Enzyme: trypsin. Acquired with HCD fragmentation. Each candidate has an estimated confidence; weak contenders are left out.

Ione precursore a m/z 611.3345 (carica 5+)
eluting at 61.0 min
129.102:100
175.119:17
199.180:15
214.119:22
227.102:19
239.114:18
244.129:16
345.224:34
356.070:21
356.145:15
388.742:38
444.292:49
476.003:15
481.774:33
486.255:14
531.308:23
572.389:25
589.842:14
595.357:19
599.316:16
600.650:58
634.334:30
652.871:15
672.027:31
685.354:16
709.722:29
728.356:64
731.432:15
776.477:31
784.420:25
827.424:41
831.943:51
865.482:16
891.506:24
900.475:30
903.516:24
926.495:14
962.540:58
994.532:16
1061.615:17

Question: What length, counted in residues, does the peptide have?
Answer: Number of residues: 28.

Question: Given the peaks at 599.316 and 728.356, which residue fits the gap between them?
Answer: The gap equals 129.040 and corresponds to glutamate (E), which has a residue mass of 129.043.

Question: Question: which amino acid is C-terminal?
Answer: R (arginine).

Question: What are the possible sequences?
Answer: [Carbamyl]-GLQKEEVVLLTHGDSVDKVADGFKVVAR
Probability correct: 99%
Competing matches: none close

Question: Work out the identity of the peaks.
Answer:
y1	175.12
b2	214.12
internal TH	239.11
internal DK	244.13
y3	345.22
y7^2+	388.74
y4	444.29
y9^2+	481.77
internal KEEV	486.26
y10^2+	531.31
y5	572.39
y11^2+	595.36
b5	599.32
y17^3+	600.65
y18^3+	634.33
y12^2+	652.87
y19^3+	672.03
y20^3+	709.72
b6	728.36
y7	776.48
b7	827.42
y16^2+	831.94
y8	891.51
y17^2+	900.48
b8	926.50
y9	962.54
y10	1061.62